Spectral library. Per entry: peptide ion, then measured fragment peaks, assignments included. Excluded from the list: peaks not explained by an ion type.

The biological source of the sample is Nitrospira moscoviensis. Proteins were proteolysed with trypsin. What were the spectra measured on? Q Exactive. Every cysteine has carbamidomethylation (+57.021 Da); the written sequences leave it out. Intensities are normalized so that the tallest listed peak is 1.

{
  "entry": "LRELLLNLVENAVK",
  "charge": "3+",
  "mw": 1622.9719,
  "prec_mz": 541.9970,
  "peakList": [[129.101,0.280,"y1-H2O"],[147.111,0.245,"y1"],[297.119,0.257,"internal ENA-H2O"],[315.127,0.353,"internal ENA"],[317.217,0.336,"y3"],[512.317,0.255,"b4"],[560.304,0.537,"y5"],[625.403,1.000,"b5"],[659.372,0.693,"y6"],[738.481,0.248,"b6"],[852.528,0.712,"b7"]]
}
Reliability: 0.99

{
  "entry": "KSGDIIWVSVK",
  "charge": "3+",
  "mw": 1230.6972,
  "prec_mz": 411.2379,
  "peakList": [[86.097,1.000,"imm L/I"],[129.102,0.205,"y1-H2O"],[130.086,0.101,"y1-NH3"],[147.112,0.215,"y1"],[159.091,0.211,"imm W"],[333.211,0.124,"y3"],[388.182,0.061,"b4"],[432.281,0.084,"y4"],[473.270,0.061,"a5"],[501.264,0.126,"b5"],[618.357,0.134,"y5"]]
}
Reliability: 0.99

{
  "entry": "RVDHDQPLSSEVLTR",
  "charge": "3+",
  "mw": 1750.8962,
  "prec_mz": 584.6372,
  "peakList": [[175.118,0.543,"y1"],[183.148,0.426,"internal PL-CO"],[211.144,0.202,"internal PL"],[254.634,0.201,"b4 2+"],[312.147,0.585,"b5 2+"],[367.173,0.180,"b6-H2O 2+"],[371.204,0.358,"b3"],[376.176,0.980,"b6 2+"],[424.705,0.363,"b7 2+"],[488.320,0.182,"y4"],[617.363,0.137,"y5"],[623.288,0.668,"b5"],[704.396,0.300,"y6"],[751.350,0.613,"b6"],[791.421,1.000,"y7"],[904.504,0.305,"y8"],[1001.550,0.213,"y9"]]
}
Reliability: 0.99